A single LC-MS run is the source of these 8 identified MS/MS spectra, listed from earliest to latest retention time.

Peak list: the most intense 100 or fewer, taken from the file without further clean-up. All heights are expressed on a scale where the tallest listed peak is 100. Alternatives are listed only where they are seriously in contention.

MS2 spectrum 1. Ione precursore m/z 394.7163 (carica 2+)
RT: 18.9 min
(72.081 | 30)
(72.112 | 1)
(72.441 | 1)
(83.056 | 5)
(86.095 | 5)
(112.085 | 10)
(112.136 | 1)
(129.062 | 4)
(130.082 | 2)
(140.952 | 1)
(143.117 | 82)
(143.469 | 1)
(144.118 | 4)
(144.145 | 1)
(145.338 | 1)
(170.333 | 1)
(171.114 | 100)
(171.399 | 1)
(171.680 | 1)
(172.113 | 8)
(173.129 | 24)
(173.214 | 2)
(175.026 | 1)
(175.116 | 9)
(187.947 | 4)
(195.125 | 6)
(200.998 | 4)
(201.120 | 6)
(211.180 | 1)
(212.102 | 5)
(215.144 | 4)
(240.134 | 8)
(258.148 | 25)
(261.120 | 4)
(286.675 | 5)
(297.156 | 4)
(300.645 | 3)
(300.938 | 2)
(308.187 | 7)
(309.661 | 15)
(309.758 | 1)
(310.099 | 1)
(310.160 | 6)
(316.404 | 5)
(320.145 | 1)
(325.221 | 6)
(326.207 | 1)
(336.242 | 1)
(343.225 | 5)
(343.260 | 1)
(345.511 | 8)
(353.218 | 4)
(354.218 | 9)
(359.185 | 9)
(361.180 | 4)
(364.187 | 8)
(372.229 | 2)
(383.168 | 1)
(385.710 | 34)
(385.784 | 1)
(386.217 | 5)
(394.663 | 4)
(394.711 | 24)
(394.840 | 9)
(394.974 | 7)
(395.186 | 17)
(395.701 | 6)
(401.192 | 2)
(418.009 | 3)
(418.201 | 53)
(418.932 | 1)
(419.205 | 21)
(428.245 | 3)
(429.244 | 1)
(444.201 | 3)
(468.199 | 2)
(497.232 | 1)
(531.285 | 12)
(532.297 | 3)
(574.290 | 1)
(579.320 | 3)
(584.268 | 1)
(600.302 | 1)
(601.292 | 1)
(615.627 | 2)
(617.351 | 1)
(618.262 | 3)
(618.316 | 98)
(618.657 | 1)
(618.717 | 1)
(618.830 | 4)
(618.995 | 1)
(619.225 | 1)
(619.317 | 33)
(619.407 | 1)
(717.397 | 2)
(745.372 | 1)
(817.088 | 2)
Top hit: AVSIGADR [99%]
Mods: none | Calculated mass: 787.4188 Da | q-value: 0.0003 | Taxon: Haloferax mediterranei
Marked peaks: immonium V = 72.08; immonium L/I = 86.10; immonium R-NH3 = 112.09; a2 = 143.12; b2 = 171.11; int. SI-CO = 173.13; y1 = 175.12; int. SI = 201.12; b3-H2O = 240.13; b3 = 258.15; y6++ = 309.66; y6++ M+1 = 310.16; b4-H2O = 353.22; y3 = 361.18; p-H2O++ = 385.71; p++ = 394.71; y4 = 418.20; y4 M+1 = 419.21; b5 = 428.25; b5 M+1 = 429.24; y5 = 531.29; y6-H2O = 600.30; y6-NH3 = 601.29; y6 = 618.32; y7 = 717.40

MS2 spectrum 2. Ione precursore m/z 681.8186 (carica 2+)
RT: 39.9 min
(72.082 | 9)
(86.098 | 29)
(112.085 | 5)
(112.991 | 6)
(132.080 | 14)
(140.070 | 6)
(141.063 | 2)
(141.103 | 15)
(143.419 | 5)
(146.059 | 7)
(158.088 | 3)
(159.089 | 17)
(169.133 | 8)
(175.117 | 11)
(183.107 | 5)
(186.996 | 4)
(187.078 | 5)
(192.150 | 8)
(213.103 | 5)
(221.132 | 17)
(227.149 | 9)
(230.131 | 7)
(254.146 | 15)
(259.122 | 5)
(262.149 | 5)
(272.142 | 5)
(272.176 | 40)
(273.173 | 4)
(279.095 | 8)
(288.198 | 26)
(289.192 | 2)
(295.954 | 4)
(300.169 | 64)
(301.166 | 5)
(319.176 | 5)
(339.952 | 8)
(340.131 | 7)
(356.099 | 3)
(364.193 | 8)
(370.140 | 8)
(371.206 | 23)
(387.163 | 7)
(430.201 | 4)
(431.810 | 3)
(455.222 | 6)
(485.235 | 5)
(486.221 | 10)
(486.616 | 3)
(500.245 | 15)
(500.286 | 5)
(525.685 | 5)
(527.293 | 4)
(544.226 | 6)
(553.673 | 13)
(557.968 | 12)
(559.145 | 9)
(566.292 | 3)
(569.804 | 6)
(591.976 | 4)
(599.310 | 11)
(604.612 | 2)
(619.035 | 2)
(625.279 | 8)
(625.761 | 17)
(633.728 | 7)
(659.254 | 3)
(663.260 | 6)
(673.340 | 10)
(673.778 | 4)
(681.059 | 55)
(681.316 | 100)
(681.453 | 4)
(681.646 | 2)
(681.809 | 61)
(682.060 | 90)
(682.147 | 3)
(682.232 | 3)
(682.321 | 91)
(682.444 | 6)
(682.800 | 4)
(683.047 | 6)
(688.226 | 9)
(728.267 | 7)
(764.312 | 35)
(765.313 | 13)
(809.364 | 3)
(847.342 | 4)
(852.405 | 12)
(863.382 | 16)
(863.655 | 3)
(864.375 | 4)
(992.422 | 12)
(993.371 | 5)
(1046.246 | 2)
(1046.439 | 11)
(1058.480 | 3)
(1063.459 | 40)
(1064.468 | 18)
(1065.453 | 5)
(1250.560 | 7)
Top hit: IWAEVTNDDGSR [99%]
Mods: none | Calculated mass: 1361.6212 Da | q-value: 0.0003 | Taxon: Haloferax mediterranei
Marked peaks: immonium V = 72.08; immonium L/I = 86.10; immonium R-NH3 = 112.09; immonium W = 159.09; y1 = 175.12; y2 = 262.15; a2 = 272.18; b2 = 300.17; y3-H2O = 301.17; y3 = 319.18; b3 = 371.21; int. WAE = 387.16; b4 = 500.25; b5 = 599.31; y11++ = 625.28; y6 = 663.26; y7 = 764.31; y7 M+1 = 765.31; y8 = 863.38; y9 = 992.42; y10-NH3 = 1046.44; y10 = 1063.46; y10 M+1 = 1064.47

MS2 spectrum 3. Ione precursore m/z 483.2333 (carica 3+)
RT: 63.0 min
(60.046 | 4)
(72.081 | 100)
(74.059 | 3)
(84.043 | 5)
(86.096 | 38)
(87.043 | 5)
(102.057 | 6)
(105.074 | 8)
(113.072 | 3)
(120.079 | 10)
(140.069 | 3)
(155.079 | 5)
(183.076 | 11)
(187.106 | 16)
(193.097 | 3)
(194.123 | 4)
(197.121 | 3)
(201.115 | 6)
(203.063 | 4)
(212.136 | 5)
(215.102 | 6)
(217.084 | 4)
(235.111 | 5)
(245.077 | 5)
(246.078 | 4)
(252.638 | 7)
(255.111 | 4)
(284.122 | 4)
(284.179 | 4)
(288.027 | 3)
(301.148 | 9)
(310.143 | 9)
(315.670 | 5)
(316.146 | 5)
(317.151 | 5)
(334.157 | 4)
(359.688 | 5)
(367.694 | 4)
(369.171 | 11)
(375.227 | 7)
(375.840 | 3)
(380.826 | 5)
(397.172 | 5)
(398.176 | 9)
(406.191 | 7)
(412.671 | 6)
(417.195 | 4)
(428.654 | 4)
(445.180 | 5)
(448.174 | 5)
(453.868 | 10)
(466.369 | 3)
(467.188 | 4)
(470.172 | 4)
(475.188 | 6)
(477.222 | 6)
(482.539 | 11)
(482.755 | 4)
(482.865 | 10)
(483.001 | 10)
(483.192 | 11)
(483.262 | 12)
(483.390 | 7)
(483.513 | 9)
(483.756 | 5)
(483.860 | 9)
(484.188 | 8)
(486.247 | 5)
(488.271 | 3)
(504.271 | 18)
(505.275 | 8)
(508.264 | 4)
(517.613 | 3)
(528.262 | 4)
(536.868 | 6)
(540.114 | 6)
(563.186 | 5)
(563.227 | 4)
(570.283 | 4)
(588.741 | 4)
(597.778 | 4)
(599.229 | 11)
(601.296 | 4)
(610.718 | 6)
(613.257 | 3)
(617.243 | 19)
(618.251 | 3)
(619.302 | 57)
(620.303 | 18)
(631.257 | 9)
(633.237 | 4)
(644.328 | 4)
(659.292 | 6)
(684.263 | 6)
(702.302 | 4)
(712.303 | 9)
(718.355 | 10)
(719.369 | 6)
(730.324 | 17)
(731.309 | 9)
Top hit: EADVSDLVDETVR [90%]
Mods: none | Calculated mass: 1446.6838 Da | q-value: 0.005 | Taxon: Haloferax mediterranei
Marked peaks: immonium V = 72.08; immonium T = 74.06; immonium E-H2O = 84.04; immonium L/I = 86.10; a1 = 102.06; b2-H2O = 183.08; int. VS = 187.11; int. DV = 215.10; int. DE = 245.08; y4++ = 252.64; y5-H2O++ = 301.15; y6++ = 359.69; y3 = 375.23; b4-H2O = 397.17; p-H2O+++ = 477.22; y4 = 504.27; y4 M+1 = 505.28; y9-H2O++ = 508.26; b6-H2O = 599.23; y5-H2O = 601.30; b6 = 617.24; b6 M+1 = 618.25; y5 = 619.30; y5 M+1 = 620.30; b7-H2O = 712.30; b7 = 730.32

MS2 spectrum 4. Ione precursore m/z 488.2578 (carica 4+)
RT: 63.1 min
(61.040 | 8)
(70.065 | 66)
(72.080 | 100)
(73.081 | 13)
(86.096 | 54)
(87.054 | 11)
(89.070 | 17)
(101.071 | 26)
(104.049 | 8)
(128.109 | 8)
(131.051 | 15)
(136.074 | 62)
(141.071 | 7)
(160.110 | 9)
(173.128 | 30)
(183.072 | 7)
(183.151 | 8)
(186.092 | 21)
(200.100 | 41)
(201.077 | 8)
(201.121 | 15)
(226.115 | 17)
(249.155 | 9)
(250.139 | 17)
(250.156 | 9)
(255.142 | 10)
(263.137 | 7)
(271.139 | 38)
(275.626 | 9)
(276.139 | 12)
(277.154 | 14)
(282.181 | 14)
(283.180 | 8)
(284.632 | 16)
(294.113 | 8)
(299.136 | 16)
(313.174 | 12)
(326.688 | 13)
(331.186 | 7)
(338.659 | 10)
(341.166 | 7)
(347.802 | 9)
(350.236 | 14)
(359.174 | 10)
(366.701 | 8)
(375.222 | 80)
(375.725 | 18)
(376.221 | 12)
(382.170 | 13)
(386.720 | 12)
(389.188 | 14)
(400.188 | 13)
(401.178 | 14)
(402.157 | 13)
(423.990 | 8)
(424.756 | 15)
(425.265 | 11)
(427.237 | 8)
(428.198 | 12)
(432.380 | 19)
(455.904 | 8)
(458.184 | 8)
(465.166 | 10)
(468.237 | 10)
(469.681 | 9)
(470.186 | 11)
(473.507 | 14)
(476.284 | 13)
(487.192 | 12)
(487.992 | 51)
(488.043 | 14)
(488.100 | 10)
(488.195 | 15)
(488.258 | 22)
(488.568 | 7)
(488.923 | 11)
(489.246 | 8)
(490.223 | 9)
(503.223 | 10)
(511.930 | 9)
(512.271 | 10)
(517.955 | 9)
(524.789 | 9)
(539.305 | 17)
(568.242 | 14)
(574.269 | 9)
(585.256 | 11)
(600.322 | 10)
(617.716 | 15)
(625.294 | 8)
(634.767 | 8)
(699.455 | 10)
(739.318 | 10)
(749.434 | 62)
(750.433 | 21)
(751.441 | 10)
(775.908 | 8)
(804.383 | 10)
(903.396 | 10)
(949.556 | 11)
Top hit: EAAQPAGNYVTVPLNIHR [90%]
Mods: none | Calculated mass: 1949.0119 Da | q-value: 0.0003 | Taxon: Haloferax mediterranei
Marked peaks: immonium P = 70.07; immonium V = 72.08; immonium L/I = 86.10; immonium N = 87.05; immonium Q = 101.07; immonium Y = 136.07; int. AAQ = 271.14; y6++ = 375.22; y6++ M+1 = 375.73; b4-H2O = 382.17; b4 = 400.19; y7++ = 424.76; y3 = 425.27; p++++ = 488.26; int. PAGNY = 503.22; y4 = 539.31; b7 = 625.29; y6 = 749.43; y6 M+1 = 750.43; y6 M+2 = 751.44; y8 = 949.56

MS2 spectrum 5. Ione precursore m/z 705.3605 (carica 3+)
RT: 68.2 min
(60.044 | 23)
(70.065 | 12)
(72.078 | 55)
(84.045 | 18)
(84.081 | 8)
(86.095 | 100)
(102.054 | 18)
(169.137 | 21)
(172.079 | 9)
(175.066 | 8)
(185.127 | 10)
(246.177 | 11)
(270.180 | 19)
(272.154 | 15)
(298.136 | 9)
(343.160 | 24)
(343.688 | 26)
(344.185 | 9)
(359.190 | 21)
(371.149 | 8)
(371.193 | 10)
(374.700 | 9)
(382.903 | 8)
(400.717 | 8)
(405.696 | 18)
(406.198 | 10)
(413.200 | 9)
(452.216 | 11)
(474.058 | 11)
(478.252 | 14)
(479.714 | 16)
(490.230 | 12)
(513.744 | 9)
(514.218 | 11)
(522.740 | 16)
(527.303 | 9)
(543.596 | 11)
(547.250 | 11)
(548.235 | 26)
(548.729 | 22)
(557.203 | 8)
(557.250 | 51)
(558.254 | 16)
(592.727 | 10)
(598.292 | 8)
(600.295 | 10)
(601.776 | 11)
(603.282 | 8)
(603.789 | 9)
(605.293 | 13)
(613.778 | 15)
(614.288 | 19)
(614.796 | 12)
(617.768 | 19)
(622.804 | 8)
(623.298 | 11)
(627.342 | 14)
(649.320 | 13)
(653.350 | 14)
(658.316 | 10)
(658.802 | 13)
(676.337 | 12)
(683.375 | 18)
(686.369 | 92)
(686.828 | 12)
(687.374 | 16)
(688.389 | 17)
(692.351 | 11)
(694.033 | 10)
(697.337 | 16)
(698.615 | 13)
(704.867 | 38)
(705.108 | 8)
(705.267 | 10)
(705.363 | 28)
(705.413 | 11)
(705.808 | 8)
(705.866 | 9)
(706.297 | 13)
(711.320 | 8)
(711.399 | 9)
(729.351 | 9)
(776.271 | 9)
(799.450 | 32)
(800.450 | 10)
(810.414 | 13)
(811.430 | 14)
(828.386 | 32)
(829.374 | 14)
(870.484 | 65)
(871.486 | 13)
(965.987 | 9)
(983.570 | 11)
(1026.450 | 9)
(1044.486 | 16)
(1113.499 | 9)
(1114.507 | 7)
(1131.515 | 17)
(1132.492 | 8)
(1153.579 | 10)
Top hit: C[Carbamidomethyl]IRDPSVESSIAIPVDEVK [90%]
Mods: carbamidomethylation on C1 | Calculated mass: 2113.0725 Da | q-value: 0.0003 | Taxon: Haloferax mediterranei
Marked peaks: immonium S = 60.04; immonium P = 70.07; immonium V = 72.08; immonium E-H2O = 84.05; immonium K-NH3 = 84.08; immonium L/I = 86.10; immonium E = 102.05; int. IA = 185.13; y2 = 246.18; y6++ = 343.69; int. SSIA = 359.19; b7-H2O++ = 405.70; b7-H2O++ M+1 = 406.20; b3-NH3 = 413.20; b9-H2O++ = 513.74; b9-NH3++ = 514.22; b9++ = 522.74; y10-NH3++ = 527.30; b10-H2O++ = 557.25; b11-NH3++ = 614.29; b11++ = 622.80; b12-H2O++ = 649.32; b12++ = 658.32; y6 = 686.37; y6 M+1 = 687.37; p+++ = 705.36; b6-H2O = 711.32; y7 = 799.45; y7 M+1 = 800.45; b7 = 828.39; y8 = 870.48; y8 M+1 = 871.49; y9 = 983.57; b9-H2O = 1026.45; b9 = 1044.49; b10-H2O = 1113.50; b10-H2O M+1 = 1114.51; b10 = 1131.52

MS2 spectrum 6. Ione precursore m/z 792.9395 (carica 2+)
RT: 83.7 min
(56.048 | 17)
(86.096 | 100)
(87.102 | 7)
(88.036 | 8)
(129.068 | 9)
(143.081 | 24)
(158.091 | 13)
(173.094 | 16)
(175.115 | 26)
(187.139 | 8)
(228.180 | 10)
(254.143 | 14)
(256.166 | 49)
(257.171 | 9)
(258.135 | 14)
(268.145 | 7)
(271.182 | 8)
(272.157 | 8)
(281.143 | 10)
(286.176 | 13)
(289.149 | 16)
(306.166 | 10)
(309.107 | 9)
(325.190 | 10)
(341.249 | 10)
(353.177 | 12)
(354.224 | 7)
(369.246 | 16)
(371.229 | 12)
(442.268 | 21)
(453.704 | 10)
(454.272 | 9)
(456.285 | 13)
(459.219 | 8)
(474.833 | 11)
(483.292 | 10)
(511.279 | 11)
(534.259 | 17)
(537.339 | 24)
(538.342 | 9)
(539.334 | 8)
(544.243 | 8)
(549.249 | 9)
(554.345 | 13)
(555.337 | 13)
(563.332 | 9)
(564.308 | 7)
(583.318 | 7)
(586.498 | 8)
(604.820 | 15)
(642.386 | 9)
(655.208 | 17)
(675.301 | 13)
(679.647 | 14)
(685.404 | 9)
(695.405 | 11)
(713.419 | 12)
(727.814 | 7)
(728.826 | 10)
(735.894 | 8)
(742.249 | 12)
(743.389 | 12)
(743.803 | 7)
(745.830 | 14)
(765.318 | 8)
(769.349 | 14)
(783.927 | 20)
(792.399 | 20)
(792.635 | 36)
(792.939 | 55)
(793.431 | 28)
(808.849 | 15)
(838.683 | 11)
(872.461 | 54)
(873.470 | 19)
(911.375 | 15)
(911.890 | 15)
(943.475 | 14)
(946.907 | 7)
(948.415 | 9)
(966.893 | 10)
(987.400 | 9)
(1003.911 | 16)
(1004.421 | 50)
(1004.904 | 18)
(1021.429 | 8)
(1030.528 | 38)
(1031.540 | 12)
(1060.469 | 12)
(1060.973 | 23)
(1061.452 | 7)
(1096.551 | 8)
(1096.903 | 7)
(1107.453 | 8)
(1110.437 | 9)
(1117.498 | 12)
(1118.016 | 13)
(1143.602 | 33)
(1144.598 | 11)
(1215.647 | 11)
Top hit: VGLTALSAPQIVEMR [90%]
Mods: none | Calculated mass: 1583.8705 Da | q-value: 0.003 | Taxon: Haloferax mediterranei
Marked peaks: immonium L/I = 86.10; y1-NH3 = 158.09; y1 = 175.12; int. LTA = 286.18; b4 = 371.23; b5 = 442.27; b6-H2O = 537.34; b6-H2O M+1 = 538.34; b7 = 642.39; b8-H2O = 695.41; b8 = 713.42; p-H2O++ = 783.93; p++ = 792.94; y7 = 872.46; y7 M+1 = 873.47; y9 = 1030.53; y9 M+1 = 1031.54; y10 = 1143.60; y10 M+1 = 1144.60

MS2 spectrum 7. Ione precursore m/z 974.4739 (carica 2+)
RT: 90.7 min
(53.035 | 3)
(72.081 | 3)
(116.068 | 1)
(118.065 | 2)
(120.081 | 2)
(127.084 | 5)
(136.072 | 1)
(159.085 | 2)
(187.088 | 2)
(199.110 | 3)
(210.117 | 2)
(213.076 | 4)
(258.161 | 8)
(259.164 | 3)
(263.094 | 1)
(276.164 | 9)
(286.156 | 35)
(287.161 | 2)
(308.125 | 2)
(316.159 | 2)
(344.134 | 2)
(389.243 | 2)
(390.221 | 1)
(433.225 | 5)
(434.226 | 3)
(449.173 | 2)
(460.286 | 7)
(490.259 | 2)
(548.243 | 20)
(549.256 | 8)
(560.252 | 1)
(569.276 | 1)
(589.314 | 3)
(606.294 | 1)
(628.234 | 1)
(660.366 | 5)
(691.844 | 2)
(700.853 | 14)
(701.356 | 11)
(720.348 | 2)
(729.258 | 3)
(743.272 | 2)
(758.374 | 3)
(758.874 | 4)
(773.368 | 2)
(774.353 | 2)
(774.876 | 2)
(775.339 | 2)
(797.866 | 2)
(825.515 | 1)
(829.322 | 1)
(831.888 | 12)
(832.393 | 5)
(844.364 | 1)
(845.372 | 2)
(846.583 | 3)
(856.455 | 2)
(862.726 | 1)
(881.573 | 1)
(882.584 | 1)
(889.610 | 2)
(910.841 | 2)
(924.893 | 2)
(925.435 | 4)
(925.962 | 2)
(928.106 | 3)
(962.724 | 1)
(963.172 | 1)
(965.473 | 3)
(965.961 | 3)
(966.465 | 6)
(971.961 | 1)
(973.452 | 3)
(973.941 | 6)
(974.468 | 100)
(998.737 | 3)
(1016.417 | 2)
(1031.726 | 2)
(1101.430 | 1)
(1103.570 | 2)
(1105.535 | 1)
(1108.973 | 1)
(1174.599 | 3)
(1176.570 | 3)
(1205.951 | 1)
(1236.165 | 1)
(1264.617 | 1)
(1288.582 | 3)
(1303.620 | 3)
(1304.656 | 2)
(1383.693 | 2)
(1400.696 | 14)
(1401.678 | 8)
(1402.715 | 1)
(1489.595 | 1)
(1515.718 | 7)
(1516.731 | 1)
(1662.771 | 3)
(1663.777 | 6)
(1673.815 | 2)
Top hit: VWFDPEAQSDIAEAITR [99%]
Mods: none | Calculated mass: 1946.9374 Da | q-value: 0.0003 | Taxon: Haloferax mediterranei
Marked peaks: immonium V = 72.08; immonium F = 120.08; a2 = 258.16; a2 M+1 = 259.16; y2 = 276.16; b2 = 286.16; b2 M+1 = 287.16; y3 = 389.24; b3 = 433.23; b3 M+1 = 434.23; y4 = 460.29; b4 = 548.24; y6 = 660.37; y13-H2O++ = 691.84; y13++ = 700.85; y13++ M+1 = 701.36; y14++ = 758.37; y14++ M+1 = 758.87; b6 = 774.35; y15++ = 831.89; y15++ M+1 = 832.39; b7 = 845.37; p-H2O++ = 965.47; p-NH3++ = 965.96; p-NH3++ M+1 = 966.47; p++ = 974.47; y10 = 1103.57; y11 = 1174.60; b11 = 1288.58; y12 = 1303.62; y13-NH3 = 1383.69; y13 = 1400.70; y14 = 1515.72; y14 M+1 = 1516.73; y15 = 1662.77; y15 M+1 = 1663.78

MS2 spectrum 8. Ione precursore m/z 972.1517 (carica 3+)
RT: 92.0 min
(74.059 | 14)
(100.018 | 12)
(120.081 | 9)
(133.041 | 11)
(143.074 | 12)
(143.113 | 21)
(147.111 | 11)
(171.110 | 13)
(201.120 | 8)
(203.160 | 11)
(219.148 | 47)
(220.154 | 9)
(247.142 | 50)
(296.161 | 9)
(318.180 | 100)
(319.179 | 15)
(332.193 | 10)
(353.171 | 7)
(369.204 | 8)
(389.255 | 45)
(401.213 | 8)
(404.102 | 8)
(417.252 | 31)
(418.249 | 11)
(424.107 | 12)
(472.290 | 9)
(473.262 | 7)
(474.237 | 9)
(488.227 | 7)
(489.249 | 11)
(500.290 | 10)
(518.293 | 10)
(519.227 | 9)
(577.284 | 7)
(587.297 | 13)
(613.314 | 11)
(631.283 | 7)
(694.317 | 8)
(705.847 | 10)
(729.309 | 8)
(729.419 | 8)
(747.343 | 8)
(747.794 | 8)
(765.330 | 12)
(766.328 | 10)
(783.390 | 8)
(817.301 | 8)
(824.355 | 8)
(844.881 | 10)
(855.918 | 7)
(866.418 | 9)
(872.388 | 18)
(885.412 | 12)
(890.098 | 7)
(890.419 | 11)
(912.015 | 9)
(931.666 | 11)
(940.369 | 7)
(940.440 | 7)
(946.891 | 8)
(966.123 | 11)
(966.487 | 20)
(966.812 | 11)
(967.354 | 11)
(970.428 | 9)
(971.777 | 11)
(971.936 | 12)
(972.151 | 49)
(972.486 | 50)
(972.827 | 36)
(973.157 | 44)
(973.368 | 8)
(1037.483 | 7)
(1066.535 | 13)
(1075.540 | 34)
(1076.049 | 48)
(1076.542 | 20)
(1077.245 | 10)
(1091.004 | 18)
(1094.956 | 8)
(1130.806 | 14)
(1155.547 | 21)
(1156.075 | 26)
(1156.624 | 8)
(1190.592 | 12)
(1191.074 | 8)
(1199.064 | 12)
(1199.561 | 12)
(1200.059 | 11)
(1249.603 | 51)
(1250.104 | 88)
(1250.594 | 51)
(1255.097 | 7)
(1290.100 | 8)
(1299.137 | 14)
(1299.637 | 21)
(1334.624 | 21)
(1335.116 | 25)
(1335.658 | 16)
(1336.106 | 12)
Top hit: FVAVTSC[Carbamidomethyl]PTGIAHSQMAAENLLQIAER [90%]
Mods: carbamidomethylation on C7 | Calculated mass: 2913.4477 Da | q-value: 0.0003 | Taxon: Haloferax mediterranei
Marked peaks: immonium T = 74.06; immonium F = 120.08; immonium C(cam) = 133.04; a2 = 219.15; b2 = 247.14; b3 = 318.18; a4 = 389.26; b4 = 417.25; b5-H2O = 500.29; b5 = 518.29; b14-H2O++ = 705.85; y6 = 729.42; b7-H2O = 747.34; y15++ = 855.92; y25+++ = 890.10; p-NH3+++ = 966.49; p+++ = 972.15; p+++ M+1 = 972.49; p+++ M+2 = 972.83; p+++ M+3 = 973.16; y20-H2O++ = 1066.54; y20++ = 1075.54; y20++ M+1 = 1076.05; y20++ M+2 = 1076.54; y21++ = 1155.55; y10 = 1156.62; y22++ = 1199.06; y22++ M+1 = 1199.56; y22++ M+2 = 1200.06; y23++ = 1249.60; y23++ M+1 = 1250.10; y24++ = 1299.14; y24++ M+1 = 1299.64

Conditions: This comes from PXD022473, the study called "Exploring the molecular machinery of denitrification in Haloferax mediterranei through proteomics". Organism of origin: Haloferax mediterranei ATCC 33500. Experimental condition: strain: R-4 (ATCC 33500); material: membrane fraction (detergent micelles); genotype: wild type; treatment: anaerobic with 50 mM nitrate (denitrifying); time: 6 days anaerobic incubation; medium: 20% salt water with 0.5% yeast extract; extract: Triton X-100 solubilised membrane proteins; method: reversed-phase peptide LC, positive ESI QTOF, Auto MS/MS. The digestion used trypsin. Fragmented by CID.